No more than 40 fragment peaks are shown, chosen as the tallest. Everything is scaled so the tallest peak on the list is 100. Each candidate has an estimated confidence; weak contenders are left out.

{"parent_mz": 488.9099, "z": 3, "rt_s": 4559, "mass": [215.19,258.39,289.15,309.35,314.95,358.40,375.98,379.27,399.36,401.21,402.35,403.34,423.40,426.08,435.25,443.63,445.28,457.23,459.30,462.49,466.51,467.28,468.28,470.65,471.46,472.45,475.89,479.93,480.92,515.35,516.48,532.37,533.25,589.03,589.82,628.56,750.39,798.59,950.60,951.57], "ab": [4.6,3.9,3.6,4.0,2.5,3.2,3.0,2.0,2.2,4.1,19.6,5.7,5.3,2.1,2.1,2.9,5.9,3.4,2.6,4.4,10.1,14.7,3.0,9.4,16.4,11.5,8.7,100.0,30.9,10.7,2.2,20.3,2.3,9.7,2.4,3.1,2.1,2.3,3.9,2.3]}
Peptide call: DGGERISMPLDFK
Reliability: high, 85%
Mods: none | Elemental formula: C63H101N17O21S | Theoretical neutral mass: 1463.7079 Da | Error: +0.0 ppm | Share of listed intensity explained: 13% | Bonds covered: 3 of 12 | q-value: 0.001 | Protein: Mitogen-activated protein kinase kinase kinase 11 (MAP3K11, Q16584) | Taxon: Homo sapiens | Order not fixed by the main ion series: D1-R5, M8-K13
What each peak is:
750.39	y6+
375.98	y6++
950.60	y8+
475.89	y8++
515.35	b5+
258.39	b5++
628.56	b6+
314.95	b6++
358.40	b7++
516.48	b5+ isotope
951.57	y8+ isotope

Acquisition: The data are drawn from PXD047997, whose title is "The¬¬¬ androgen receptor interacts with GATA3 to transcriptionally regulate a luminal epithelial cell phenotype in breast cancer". Species of origin: Homo sapiens. Recorded for this sample: material: breast cancer cell line chromatin; extract: chromatin immunoprecipitation (RIME). Digestion was done with trypsin. MS2 spectra: CID, acquired on LTQ Orbitrap Velos. Fragment masses are of low resolution, good to about 0.5 m/z.